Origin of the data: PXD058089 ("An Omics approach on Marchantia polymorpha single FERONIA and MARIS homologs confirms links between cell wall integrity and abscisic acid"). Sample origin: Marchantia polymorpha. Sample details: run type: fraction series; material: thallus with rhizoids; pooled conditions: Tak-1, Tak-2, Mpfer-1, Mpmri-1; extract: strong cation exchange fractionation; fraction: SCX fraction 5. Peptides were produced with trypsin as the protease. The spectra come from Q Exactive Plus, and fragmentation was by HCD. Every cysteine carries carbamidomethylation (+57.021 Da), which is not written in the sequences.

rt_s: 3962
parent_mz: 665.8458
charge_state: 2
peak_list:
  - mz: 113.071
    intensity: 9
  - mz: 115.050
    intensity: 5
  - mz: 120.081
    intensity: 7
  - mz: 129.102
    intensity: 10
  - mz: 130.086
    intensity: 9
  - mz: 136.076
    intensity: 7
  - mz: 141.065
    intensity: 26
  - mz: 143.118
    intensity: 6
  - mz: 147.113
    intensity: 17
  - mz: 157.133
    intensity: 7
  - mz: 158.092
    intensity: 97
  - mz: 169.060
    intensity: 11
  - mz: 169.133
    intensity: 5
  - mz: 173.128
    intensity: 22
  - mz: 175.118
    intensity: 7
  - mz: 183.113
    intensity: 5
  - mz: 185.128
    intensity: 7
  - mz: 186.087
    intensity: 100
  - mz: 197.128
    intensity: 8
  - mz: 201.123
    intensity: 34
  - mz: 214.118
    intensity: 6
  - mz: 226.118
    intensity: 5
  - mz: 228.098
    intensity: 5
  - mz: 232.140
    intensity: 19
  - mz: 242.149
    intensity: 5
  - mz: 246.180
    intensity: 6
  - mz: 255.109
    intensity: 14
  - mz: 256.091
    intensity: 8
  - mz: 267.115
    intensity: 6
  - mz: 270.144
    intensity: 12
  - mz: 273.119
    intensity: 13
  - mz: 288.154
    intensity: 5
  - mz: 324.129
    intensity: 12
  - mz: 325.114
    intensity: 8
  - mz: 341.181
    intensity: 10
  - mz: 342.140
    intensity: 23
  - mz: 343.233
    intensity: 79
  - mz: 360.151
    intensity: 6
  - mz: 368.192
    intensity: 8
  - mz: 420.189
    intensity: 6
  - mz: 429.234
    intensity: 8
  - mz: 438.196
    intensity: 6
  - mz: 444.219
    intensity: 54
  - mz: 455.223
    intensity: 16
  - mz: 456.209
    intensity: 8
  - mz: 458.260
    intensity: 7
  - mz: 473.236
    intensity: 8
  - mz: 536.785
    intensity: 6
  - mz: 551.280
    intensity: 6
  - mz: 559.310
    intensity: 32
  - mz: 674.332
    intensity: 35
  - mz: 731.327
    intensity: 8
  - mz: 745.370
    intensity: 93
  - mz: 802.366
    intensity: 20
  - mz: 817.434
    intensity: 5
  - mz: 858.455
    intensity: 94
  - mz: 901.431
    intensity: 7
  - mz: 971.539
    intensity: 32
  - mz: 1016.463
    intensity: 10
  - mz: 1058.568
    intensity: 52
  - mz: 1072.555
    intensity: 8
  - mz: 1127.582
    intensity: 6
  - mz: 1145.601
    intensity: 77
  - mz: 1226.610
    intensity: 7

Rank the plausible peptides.
1) NASSLLADTDPVK (prob. 0.99)

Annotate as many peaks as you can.
y1	147.113
y2	246.180
y3	343.233
y4	458.260
y5	559.310
y6	674.332
y7	745.370
y8	858.455
y9	971.539
y10	1058.568
y11	1145.601
b2	186.087
b3	273.119
b4	360.151
b5	473.236
y1-18	129.102
y1-17	130.086
y11-18	1127.582
b2-17	169.060
b3-18	255.109
b3-17	256.091
b4-18	342.140
b5-18	455.223
b5-17	456.209
a2	158.092
int. LA-28	157.133
int. PV-28	169.133
int. SL-28	173.128
int. SL-18	183.113
int. LA	185.128
int. PV	197.128
int. SL	201.123
int. SSL-18	270.144
int. SSL	288.154

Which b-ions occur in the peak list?
b2, b3, b4 and b5.